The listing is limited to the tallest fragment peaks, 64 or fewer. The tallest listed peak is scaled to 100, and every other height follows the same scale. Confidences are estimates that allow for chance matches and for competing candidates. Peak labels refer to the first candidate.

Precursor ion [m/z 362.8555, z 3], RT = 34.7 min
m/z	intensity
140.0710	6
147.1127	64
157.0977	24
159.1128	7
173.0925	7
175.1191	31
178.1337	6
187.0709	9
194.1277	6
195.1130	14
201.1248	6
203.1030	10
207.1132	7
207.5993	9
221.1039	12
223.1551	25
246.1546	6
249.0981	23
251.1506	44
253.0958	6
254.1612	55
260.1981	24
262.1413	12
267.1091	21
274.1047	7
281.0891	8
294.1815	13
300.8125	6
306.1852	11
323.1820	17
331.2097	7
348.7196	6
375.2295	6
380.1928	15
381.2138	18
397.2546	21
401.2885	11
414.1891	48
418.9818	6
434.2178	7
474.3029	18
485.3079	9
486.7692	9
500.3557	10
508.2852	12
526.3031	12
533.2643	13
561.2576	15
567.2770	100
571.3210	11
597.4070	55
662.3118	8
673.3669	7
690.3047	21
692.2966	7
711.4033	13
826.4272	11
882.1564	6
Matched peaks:
mz,ion
147.1127,y1
207.5993,b3^2+
254.1612,b2
260.1981,y2
380.1928,internal EHL
397.2546,y3
414.1891,b3
508.2852,y4-18
526.3031,y4
533.2643,a4
561.2576,b4
662.3118,a5
673.3669,y5
690.3047,b5
Call: RPC(cam)FEHLK 99%
Modified residues: carbamidomethylation on C3
Chemical formula: C48H75N15O12S
Monoisotopic mass: 1085.5440 Da
Precursor error: +0.6 ppm
Matched intensity: 33%
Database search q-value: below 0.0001
Source protein: Afamin (Afm, P36953)
Position in protein: 507-514
Protein's organism: Rattus norvegicus
Neutral mass: 1085.545 Da
Residues the ladder does not order: R1-P2

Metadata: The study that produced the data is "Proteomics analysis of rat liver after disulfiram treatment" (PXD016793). Sample: Rattus norvegicus. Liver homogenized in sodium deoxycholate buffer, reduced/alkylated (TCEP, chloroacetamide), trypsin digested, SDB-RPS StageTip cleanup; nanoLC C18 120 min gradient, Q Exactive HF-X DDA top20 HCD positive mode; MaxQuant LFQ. Conditions of this sample: strain: Sprague-Dawley; material: liver; treatment: disulfiram; dose: 100 mg/kg body weight; medium: standard diet; time: 12 weeks. Protein digestion was performed with trypsin. Fragmented using HCD.